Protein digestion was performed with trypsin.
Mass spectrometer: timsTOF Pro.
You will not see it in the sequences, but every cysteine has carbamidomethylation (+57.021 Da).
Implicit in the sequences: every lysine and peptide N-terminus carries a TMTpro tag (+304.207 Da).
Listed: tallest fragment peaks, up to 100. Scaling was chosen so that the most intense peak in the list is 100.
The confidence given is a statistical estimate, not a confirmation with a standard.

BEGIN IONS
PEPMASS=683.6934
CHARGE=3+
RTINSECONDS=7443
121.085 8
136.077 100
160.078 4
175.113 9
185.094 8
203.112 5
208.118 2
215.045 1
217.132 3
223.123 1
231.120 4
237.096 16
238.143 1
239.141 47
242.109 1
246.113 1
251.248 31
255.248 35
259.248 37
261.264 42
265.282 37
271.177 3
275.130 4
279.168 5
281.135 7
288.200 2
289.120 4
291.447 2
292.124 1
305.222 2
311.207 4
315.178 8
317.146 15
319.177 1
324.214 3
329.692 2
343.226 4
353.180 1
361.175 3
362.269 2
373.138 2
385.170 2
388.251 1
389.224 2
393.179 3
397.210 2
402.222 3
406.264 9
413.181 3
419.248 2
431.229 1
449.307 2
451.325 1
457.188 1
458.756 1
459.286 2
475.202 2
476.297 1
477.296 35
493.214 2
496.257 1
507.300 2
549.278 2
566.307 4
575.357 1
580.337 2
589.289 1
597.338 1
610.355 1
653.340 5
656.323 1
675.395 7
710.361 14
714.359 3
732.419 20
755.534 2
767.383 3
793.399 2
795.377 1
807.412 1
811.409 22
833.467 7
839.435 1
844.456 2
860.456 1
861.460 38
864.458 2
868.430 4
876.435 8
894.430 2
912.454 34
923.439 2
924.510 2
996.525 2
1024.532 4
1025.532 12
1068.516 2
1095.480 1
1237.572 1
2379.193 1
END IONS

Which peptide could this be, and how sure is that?
TAPTGEYLTTGSFMIR
Reliability: 99%

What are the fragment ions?
136.077 [imm(Y)]; 271.177 [y2-NH3]; 288.200 [y2]; 385.170 [int. PTGE]; 406.264 [b1]; 449.307 [a2]; 459.286 [b2-H2O]; 477.296 [b2]; 549.278 [y4-NH3]; 566.307 [y4]; 653.340 [y5]; 675.395 [b4]; 710.361 [y6]; 732.419 [b5]; 793.399 [y7-H2O]; 811.409 [y7]; 833.467 [a6]; 861.460 [b6]; 912.454 [y8]; 996.525 [a7]; 1024.532 [b7]; 1025.532 [y9]

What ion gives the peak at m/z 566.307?
The peak at m/z 566.307 comes from y4, that is, the last 4 residues (FMIR), charge 1+.

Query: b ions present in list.
b1, b2, b4, b5, b6 and b7.

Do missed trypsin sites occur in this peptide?
No site was missed.